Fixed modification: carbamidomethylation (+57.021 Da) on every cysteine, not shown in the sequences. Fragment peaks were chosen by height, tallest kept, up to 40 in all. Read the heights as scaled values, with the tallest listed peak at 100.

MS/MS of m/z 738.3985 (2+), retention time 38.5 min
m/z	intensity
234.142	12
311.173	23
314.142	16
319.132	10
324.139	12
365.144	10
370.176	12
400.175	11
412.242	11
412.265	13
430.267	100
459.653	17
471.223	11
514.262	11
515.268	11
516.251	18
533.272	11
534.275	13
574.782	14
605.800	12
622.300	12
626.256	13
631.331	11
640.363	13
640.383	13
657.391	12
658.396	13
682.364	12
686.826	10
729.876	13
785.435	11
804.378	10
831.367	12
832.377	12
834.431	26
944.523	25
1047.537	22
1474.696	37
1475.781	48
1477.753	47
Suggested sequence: LTNGFTGQQVPVSK
Reliability: fairly confident, 90%
Alternatives: none close
PTMs: none
Chemical formula: C65H106N18O21
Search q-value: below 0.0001
Protein: TonB-dependent receptor (Fjoh_0763, A5FLX2)
Neutral mass: 1474.782 Da
Assigned peaks:
234.142	12	y2
311.173	23	b3-H2O
314.142	16	unassigned
319.132	10	unassigned
324.139	12	unassigned
365.144	10	unassigned
370.176	12	unassigned
400.175	11	unassigned
412.242	11	unassigned
412.265	13	unassigned
430.267	100	y4
459.653	17	unassigned
471.223	11	unassigned
514.262	11	unassigned
515.268	11	b5-H2O
516.251	18	b5-NH3
533.272	11	b5
534.275	13	unassigned
574.782	14	unassigned
605.800	12	unassigned
622.300	12	unassigned
626.256	13	unassigned
631.331	11	y12^2
640.363	13	y6-NH3
640.383	13	unassigned
657.391	12	y6
658.396	13	unassigned
682.364	12	unassigned
686.826	10	unassigned
729.876	13	prec-NH3^2
785.435	11	unassigned
804.378	10	unassigned
831.367	12	unassigned
832.377	12	unassigned
834.431	26	unassigned
944.523	25	unassigned
1047.537	22	unassigned
1474.696	37	unassigned
1475.781	48	prec
1477.753	47	unassigned

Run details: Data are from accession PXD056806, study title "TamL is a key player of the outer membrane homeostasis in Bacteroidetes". Derived from Flavobacterium johnsoniae. Experimental condition: medium: CYE medium. The digesting enzyme was trypsin. Which instrument? timsTOF Pro.